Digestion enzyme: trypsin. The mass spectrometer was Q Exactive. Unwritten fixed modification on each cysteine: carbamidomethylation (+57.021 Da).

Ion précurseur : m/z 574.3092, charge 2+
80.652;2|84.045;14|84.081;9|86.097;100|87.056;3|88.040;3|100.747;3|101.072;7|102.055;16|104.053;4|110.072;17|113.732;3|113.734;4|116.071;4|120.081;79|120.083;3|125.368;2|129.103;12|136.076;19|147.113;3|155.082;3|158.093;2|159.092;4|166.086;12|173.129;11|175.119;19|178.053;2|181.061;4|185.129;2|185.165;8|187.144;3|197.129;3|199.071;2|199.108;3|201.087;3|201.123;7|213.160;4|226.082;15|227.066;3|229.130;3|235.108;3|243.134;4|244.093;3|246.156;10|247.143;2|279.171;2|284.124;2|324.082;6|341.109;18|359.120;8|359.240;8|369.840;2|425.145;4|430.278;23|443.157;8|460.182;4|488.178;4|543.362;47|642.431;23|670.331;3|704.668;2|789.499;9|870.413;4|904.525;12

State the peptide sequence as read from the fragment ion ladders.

The precursor ion at m/z 574.3092 carries charge 2+, so its neutral mass is 1146.604 Da.

y series, C-terminal end first, starting from the mass of water plus a proton (19.018):
y1 175.119: +156.101 = R
y2 246.156: +71.037 = A
y3 359.240: +113.084 = L/I
y4 430.278: +71.038 = A
y5 543.362: +113.084 = L/I
y6 642.431: +99.069 = V
y7 789.499: +147.068 = F
y8 904.525: +115.026 = D
Going from the last y ion to the whole peptide (MH+): 243.09 = a gap, perhaps D + Q, or E + N, or G + W

We read the b series from the N-terminus, starting from a proton (1.007):
b2 244.093: +243.086 = a gap, perhaps D + Q, or E + N, or G + W
b3 359.120: +115.027 = D

Together the steps give [243.086 Da]DFVLALAR, with each open stretch written as its mass. Leu and Ile weigh the same, so both are written L.

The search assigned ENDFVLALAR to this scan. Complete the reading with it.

The gap of 243.086 is EN, calculated 243.086.
Total: 1146.603 Da calculated, 1146.604 Da from the precursor.

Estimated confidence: 0.99
Peak assignments: 84.05: E-H2O immonium, 86.10: L/I immonium, 87.06: N immonium, 88.04: D immonium, 102.06: a1, 120.08: F immonium, 158.09: y1-NH3, 175.12: y1, 185.13: int LA, 185.17: int VL-CO, 213.16: int VL, 226.08: b2-H2O, 227.07: b2-NH3, 229.13: y2-NH3, 244.09: b2, 246.16: y2, 247.14: int FV, 341.11: b3-H2O, 359.12: b3, 359.24: y3, 430.28: y4, 488.18: b4-H2O, 543.36: y5, 642.43: y6, 789.50: y7, 904.53: y8